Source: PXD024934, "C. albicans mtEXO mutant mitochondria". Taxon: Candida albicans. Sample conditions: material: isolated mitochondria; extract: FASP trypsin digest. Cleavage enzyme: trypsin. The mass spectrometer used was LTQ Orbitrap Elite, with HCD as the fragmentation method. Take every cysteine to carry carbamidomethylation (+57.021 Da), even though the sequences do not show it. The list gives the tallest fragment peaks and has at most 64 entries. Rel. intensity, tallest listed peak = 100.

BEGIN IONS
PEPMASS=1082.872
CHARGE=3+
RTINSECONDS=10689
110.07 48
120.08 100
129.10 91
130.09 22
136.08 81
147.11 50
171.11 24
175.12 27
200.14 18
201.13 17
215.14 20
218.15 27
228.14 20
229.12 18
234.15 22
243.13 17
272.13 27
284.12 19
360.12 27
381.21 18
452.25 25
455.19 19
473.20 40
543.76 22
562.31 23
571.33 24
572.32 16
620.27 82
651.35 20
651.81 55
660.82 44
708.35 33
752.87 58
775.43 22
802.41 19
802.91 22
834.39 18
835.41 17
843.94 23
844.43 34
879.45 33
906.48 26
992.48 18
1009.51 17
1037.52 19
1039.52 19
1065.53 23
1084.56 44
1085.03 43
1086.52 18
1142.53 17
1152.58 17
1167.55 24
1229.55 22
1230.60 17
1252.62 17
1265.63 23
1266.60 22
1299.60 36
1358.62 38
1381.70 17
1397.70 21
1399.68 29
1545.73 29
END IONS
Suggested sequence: SPSHLHPMAQFSIAVTALESESQFAQAYAK
Match probability: 90%
Other possibilities: none
Bonds covered: 12 of 29; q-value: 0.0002; Observed mass: 3245.594 Da; Order taken from the database: S1-S3, H4-Q10, F11-S12, I13-A14, T16-L18, S20-F24, A25-Q26
Annotated peaks:
| m/z | ion |
|---|---|
| 110.07 | immonium H |
| 120.08 | immonium F |
| 129.10 | y1-H2O |
| 130.09 | y1-NH3 |
| 136.08 | immonium Y |
| 147.11 | y1 |
| 171.11 | internal AV |
| 200.14 | y2-H2O |
| 201.13 | y2-NH3 |
| 215.14 | internal LE-CO |
| 218.15 | y2 |
| 243.13 | internal LE |
| 272.13 | b3 |
| 381.21 | y3 |
| 452.25 | y4 |
| 543.76 | b10²⁺ |
| 651.35 | y6 |
| 651.81 | b12-H2O²⁺ |
| 660.82 | b12²⁺ |
| 708.35 | b13-H2O²⁺ |
| 752.87 | b14²⁺ |
| 802.41 | b15²⁺ |
| 802.91 | b15²⁺+i |
| 879.45 | b17-H2O²⁺ |
| 1009.51 | b19²⁺ |
| 1086.52 | b10 |
| 1358.62 | y12 |